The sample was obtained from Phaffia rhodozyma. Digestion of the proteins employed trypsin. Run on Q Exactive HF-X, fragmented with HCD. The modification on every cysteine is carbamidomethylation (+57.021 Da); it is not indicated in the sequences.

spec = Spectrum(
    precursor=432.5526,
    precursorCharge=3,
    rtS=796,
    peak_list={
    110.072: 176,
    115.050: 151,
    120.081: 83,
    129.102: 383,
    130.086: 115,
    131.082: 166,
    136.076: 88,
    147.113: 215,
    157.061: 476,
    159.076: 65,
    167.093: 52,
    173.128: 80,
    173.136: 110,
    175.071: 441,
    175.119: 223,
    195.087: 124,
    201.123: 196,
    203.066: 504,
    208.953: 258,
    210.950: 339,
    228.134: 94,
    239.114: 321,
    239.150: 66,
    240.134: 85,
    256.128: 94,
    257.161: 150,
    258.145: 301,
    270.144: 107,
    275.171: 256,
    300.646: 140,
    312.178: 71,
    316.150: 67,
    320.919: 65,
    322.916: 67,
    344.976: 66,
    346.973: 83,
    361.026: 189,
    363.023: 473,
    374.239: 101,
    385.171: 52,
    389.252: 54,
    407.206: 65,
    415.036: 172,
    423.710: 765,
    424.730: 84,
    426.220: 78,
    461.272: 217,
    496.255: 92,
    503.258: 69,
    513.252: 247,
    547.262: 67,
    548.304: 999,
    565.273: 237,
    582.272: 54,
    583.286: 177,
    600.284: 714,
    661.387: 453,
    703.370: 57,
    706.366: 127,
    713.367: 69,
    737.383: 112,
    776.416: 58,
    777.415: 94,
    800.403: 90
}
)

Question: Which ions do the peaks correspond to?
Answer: y1 +R = 175.119 | y2 +H = 312.178 | y3 +N = 426.220 | y4 +S = 513.252 | y5 +S = 600.284 | y5 2+ = 300.646 | y6 +I = 713.367 | y7 +S = 800.403 | b2 +TH = 239.114 | b5 +SGL = 496.255 | b6 +S = 583.286 | y5-H2O = 582.272 | b6-H2O = 565.273 | internal SGL-H2O = 240.134 | internal SGL = 258.145 | immonium H = 110.072

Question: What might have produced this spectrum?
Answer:
  THSGLSISSNHR | 0.99

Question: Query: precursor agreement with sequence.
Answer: The computed m/z is 432.5532; the error is therefore -1.4 ppm.

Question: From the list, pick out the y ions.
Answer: y1, y2, y3, y4, y5, y6 and y7.

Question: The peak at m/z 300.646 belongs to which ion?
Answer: The peak at m/z 300.646 comes from y5 2+, that is, the last 5 residues (SSNHR), charge 2+.

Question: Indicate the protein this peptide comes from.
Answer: non-specific serine/threonine protein kinase (A0A0F7ST32), residues 672 to 683.